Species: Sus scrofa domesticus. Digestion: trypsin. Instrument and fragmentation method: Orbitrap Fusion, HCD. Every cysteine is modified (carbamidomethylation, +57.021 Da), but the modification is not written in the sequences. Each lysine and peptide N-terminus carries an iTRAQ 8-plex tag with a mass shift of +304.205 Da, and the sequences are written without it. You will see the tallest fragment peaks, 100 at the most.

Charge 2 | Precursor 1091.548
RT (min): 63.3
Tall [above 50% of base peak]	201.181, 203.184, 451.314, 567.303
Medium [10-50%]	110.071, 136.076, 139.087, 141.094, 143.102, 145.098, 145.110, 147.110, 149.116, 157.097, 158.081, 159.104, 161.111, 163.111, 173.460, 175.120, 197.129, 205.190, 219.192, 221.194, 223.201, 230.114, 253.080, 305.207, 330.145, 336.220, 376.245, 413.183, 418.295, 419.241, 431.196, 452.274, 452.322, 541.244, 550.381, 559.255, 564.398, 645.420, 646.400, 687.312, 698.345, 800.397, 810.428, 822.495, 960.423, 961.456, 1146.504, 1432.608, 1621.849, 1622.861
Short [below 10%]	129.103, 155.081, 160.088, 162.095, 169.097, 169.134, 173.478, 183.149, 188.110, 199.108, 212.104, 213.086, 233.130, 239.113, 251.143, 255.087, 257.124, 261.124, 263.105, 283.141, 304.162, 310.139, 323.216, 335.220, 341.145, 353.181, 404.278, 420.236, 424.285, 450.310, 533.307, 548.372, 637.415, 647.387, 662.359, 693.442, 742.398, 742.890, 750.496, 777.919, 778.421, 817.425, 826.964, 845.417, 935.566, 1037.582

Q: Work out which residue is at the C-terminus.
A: Residue: lysine (K).

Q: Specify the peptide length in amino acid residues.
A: 15 residues in total.

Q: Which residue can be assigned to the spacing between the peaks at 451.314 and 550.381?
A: A residue mass of 99.068, that of valine (V), matches the observed gap of 99.067.

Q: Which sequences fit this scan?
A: FDMFDADGGGDISVK - 99%

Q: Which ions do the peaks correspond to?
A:
  424.285 a1
  451.314 y1
  452.274 b1
  550.381 y2
  567.303 b2
  637.415 y3
  698.345 b3
  742.890 y12²⁺
  750.496 y4
  845.417 b4
  960.423 b5
  1146.504 b7
  1432.608 b11

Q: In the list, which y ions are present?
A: y1, y2, y3, y4 and y12.

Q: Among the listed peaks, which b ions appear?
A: b1, b2, b3, b4, b5, b7 and b11.

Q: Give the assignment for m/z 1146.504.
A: m/z 1146.504 is assigned as b7, that is, the first 7 residues (FDMFDAD), charge 1+.

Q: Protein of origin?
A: Troponin C, skeletal muscle (TNNC2, P02587), residues 23 to 37; it is shared, with other genes numbering 26.